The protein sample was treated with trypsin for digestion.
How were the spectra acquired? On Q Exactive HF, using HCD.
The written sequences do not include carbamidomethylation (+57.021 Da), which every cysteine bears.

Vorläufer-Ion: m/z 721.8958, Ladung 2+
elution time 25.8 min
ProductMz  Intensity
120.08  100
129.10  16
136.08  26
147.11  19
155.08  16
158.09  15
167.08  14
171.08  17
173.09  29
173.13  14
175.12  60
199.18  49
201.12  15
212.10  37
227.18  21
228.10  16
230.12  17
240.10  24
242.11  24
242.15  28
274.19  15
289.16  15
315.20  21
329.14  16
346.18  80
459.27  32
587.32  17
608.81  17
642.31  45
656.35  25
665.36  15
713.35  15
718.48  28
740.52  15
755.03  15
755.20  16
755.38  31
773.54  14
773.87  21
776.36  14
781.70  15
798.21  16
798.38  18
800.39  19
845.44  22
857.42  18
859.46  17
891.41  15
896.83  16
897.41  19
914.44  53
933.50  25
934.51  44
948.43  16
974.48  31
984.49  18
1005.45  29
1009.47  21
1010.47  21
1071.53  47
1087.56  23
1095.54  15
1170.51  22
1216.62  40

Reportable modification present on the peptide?
No, nothing to report.

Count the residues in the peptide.
Length: 12 residues.

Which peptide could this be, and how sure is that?
1. IIELDDKDQVVR (99%)

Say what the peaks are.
{"175.12": "y1", "274.19": "y2", "859.46": "y7", "974.48": "y8", "1087.56": "y9", "1216.62": "y10", "608.81": "y10^2", "665.36": "y11^2", "227.18": "b2", "158.09": "y1-NH3", "656.35": "y11-H2O^2", "199.18": "a2"}

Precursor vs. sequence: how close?
The calculated m/z is 721.8961, so the error is -0.4 ppm.

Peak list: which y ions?
y1, y2, y7, y8, y9, y10 and y11.